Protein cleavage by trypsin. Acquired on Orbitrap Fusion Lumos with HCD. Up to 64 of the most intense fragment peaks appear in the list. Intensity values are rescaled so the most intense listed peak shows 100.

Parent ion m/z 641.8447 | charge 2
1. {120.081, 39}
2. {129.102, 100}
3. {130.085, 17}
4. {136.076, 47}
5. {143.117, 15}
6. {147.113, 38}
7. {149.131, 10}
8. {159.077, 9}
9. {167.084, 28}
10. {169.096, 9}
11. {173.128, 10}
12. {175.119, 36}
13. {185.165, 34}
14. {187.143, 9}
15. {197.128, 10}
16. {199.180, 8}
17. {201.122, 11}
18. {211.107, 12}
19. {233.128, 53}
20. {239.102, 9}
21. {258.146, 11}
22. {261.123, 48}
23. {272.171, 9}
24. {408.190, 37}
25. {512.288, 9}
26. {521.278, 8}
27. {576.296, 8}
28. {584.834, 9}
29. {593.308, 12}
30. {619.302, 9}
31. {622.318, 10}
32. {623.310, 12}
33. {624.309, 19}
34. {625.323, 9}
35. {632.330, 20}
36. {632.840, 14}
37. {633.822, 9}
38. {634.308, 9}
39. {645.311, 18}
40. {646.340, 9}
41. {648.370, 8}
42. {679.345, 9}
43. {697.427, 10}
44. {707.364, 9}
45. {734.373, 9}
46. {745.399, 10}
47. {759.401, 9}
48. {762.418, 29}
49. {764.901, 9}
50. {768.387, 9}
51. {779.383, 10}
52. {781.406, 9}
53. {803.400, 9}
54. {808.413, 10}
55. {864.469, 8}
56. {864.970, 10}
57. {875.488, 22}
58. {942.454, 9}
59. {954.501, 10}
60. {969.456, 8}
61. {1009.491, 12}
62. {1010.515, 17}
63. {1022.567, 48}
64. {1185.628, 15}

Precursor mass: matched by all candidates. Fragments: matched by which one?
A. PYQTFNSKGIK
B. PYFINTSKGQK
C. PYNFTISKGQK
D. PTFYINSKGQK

It's B: PYFINTSKGQK. Count of matched b and y ions: 5 for A, 10 for B, 5 for C and 4 for D.

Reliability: confident
Annotation:
mz,ion
120.081,F immonium
129.102,y1-H2O
130.085,y1-NH3
136.076,Y immonium
147.113,y1
233.128,a2
258.146,y2-NH3
261.123,b2
408.190,b3
521.278,b4
593.308,y10++
632.840,precursor-H2O++
648.370,y6
745.399,y7-NH3
762.418,y7
875.488,y8
1022.567,y9
1185.628,y10